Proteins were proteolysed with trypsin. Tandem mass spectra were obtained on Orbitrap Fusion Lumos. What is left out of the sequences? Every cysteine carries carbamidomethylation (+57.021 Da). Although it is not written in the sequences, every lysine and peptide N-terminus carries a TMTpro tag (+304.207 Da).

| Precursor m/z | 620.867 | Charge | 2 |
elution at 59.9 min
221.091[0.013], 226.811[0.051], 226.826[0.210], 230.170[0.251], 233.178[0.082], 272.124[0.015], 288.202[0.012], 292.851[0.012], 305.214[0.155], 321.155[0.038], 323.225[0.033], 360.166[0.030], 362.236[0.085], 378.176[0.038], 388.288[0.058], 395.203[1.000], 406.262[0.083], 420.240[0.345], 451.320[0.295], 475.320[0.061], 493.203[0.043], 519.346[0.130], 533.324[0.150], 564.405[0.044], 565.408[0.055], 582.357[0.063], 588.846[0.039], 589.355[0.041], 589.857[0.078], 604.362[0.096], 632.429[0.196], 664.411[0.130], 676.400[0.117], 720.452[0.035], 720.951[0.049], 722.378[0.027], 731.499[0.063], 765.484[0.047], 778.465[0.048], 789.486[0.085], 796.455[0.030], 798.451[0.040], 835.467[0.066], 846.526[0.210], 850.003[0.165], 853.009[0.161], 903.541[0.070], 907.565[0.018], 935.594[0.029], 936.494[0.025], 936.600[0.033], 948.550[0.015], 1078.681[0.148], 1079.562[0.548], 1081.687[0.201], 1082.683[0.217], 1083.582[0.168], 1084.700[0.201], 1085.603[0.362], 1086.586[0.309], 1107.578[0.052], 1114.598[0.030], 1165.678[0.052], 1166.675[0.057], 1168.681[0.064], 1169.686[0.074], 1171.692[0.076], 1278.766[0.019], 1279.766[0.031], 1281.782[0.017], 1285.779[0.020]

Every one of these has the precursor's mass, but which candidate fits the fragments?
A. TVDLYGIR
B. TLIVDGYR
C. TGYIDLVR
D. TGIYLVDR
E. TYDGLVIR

Select B (TLIVDGYR). Matched b and y ions stand at 3 for A, 9 for B, 2 for C, 2 for D and 3 for E.

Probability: 0.98
Peak identities: 395.20 (y3 +GYR) | 722.38 (y6 +IVD) | 835.47 (y7 +L) | 406.26 (b1 +T) | 519.35 (b2 +L) | 632.43 (b3 +I) | 731.50 (b4 +V) | 846.53 (b5 +D) | 903.54 (b6 +G) | 321.16 (y2-17) | 378.18 (y3-17) | 493.20 (y4-17) | 272.12 (internal-VDG) | 305.21 (intact tag)